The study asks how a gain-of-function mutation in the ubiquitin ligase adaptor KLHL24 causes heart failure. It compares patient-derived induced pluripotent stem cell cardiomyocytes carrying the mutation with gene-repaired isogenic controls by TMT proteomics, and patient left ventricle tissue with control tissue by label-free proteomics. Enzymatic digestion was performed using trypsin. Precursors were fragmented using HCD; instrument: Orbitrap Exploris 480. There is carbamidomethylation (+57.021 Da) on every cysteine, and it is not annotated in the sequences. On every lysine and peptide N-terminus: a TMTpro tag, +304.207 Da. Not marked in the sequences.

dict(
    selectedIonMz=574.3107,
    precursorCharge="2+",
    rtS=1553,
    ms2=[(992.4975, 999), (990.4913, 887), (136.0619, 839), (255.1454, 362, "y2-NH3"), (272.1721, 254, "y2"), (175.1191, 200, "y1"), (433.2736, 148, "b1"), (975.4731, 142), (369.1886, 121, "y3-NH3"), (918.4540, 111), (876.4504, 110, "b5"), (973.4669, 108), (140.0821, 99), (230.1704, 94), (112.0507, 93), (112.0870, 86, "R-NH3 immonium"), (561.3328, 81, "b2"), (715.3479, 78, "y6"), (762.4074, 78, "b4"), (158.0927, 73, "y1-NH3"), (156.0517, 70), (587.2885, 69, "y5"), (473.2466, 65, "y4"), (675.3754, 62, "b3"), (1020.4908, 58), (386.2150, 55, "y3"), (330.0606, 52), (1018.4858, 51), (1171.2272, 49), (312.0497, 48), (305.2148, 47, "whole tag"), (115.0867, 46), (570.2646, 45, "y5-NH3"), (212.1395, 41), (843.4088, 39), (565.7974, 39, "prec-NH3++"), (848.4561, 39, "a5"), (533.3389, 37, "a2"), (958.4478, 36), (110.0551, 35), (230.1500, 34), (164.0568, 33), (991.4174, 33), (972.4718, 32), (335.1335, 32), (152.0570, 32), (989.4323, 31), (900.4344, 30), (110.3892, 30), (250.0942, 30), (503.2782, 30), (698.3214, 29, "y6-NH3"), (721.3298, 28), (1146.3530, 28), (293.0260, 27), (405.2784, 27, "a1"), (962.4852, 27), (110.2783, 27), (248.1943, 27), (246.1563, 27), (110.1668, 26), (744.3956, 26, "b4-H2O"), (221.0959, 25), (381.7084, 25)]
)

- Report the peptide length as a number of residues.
  A total of 7 residues.

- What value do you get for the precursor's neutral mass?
  By the relation M = (m/z − 1.00728) × 2, M is 1146.607 Da.

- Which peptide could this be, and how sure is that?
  {"QQNSNPR": 0.99}

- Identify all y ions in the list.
  y1, y2, y3, y4, y5 and y6.

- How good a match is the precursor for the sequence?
  Calc. m/z 574.3106, error +0.2 ppm.